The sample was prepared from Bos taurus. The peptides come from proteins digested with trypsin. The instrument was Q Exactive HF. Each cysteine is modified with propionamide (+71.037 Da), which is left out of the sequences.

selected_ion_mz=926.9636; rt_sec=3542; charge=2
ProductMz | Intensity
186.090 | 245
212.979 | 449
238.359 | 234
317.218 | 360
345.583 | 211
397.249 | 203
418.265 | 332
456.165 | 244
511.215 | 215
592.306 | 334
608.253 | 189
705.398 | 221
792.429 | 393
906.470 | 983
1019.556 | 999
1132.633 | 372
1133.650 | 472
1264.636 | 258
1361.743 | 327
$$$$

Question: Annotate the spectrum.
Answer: 317.22 y3, 418.27 y4, 592.31 y5, 705.40 y6, 792.43 y7, 906.47 y8, 1019.56 y9, 1132.63 y10, 1361.74 y12

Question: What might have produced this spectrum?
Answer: GTGEM[Oxidation]TQLLNSLCTAVK (99%)

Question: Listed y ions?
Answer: y3, y4, y5, y6, y7, y8, y9, y10 and y12.